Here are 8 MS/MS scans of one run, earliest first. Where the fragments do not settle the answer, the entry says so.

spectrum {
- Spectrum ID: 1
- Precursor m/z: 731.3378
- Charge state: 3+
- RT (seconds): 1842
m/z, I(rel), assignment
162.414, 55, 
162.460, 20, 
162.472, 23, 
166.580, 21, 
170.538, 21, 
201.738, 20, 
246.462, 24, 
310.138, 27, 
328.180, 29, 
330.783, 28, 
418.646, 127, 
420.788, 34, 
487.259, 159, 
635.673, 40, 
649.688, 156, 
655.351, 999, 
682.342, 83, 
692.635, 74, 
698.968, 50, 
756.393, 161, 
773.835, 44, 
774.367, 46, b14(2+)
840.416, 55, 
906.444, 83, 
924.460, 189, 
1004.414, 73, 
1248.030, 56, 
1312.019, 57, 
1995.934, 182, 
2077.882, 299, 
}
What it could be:
- ISVS(+79.97)PNGTLHM(+15.99)KSVSHMDR | very low, 30%
- ISVSPNGTLHM(+15.99)KS(+79.97)VSHMDR | very low, 10%
- IS(+79.97)VSPNGTLHM(+15.99)KSVSHMDR | very low, 5%
- ISVSPNGTLHMKS(+79.97)VSHM(+15.99)DR | very low, 5%
Same sequence; the site is what is uncertain.

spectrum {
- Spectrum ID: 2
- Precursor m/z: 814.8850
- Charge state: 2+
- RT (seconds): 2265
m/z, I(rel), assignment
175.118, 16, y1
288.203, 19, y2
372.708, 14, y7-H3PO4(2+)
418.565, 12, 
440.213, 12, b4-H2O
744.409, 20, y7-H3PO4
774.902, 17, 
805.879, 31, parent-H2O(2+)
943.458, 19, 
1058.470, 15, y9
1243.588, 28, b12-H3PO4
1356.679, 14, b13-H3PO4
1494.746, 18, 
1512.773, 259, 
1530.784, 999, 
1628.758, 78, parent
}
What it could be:
- EIQSITDS(+79.97)SRGSIR | very low, 35%
- EIQSITDSSRGS(+79.97)IR | very low, 30%
- EIQSITDSS(+79.97)RGSIR | very low, 25%
Same sequence; the site is what is uncertain.

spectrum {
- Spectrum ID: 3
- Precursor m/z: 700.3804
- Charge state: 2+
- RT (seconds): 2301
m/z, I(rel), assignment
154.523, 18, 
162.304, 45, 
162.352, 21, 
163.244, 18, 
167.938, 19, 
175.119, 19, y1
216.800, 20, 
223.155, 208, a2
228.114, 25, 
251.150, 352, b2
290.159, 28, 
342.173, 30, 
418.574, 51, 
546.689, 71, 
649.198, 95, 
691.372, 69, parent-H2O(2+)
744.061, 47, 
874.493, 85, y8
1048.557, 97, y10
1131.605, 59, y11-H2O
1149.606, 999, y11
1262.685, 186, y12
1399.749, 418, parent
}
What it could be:
- HLTSSPITLSTSR | fairly high, 90%

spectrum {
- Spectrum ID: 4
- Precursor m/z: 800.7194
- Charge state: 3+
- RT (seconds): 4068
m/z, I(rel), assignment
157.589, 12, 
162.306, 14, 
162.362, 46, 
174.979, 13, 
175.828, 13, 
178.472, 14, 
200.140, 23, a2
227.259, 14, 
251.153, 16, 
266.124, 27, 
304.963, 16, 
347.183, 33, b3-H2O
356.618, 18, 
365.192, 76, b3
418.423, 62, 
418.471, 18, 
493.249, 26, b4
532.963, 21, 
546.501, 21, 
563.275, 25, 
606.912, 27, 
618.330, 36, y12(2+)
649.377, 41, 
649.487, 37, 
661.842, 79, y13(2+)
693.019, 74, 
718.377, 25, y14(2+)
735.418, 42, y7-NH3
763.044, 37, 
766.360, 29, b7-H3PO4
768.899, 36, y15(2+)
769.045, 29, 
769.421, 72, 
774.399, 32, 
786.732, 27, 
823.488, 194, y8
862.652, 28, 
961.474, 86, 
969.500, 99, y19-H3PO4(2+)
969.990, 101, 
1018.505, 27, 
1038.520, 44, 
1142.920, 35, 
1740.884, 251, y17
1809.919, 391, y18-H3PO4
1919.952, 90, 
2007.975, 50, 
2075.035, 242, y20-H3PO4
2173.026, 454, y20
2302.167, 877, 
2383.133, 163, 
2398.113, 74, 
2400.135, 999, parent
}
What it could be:
- NLHQS(+79.97)GFTLSGPEEAPVRPAGR | fairly high, 85%

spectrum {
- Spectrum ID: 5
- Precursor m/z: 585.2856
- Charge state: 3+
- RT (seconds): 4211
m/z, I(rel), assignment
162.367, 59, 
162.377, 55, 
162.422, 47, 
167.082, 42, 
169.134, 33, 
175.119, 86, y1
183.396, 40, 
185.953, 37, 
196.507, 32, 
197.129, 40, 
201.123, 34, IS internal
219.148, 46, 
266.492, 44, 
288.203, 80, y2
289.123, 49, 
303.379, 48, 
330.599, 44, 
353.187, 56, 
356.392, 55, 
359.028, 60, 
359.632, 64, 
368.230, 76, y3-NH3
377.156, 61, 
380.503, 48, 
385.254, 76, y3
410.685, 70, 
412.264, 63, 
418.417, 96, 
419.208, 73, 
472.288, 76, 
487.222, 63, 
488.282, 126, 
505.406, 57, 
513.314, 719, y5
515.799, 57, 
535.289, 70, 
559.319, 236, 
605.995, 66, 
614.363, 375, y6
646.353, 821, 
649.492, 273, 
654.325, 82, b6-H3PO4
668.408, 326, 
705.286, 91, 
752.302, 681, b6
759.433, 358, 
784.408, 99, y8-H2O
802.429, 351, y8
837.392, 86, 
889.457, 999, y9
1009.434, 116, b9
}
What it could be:
- SRS(+79.97)LNNISGMTGAPLR | low, 55%
- S(+79.97)RSLNNISGMTGAPLR | low, 40%
Same sequence; the site is what is uncertain.

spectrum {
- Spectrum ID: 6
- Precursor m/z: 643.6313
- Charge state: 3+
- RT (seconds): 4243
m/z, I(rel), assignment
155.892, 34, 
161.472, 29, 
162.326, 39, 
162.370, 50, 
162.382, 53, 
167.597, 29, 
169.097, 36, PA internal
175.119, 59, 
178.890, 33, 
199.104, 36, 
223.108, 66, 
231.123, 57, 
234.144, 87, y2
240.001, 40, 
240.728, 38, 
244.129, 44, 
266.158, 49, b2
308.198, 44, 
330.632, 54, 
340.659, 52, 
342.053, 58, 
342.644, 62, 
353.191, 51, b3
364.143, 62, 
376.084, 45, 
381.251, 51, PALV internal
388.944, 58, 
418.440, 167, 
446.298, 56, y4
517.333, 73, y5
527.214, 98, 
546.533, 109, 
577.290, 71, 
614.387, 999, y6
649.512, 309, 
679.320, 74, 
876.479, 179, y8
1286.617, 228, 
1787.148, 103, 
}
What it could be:
- KHSS(+79.97)FQEEDFPALVSK | medium, 80%
- KHS(+79.97)SFQEEDFPALVSK | very low, 10%
Same sequence; the site is what is uncertain.

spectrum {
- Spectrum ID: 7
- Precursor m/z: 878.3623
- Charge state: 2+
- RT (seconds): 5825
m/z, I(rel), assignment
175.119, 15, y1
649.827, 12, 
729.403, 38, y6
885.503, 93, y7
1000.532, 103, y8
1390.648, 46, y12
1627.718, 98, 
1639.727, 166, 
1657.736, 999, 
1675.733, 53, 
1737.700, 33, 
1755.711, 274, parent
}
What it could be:
- (-17.03)-QSS(+79.97)GSMDDRPSLWAR | low, 50%
- (-17.03)-QS(+79.97)SGSMDDRPSLWAR | very low, 35%
- (-17.03)-QSSGS(+79.97)MDDRPSLWAR | very low, 5%
Same sequence; the site is what is uncertain.

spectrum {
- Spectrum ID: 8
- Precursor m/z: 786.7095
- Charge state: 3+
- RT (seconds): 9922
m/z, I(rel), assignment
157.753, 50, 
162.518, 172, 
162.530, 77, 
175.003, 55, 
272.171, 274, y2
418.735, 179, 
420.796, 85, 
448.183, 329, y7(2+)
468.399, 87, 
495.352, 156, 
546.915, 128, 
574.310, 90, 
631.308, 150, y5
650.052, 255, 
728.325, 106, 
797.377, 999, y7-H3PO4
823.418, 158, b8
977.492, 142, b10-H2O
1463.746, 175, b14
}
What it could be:
- (-17.03)-QGAIYHGLATLLNQPS(+79.97)PMMPR | low, 60%

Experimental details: The sample comes from Carassius carassius. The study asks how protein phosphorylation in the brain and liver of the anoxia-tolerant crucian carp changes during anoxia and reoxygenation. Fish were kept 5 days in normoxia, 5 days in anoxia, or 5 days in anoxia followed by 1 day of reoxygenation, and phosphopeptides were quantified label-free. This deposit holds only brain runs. Sample conditions: material: brain; extract: phosphopeptides (TiO2 enrichment). Cleavage enzyme: trypsin. Spectrometer: Q Exactive.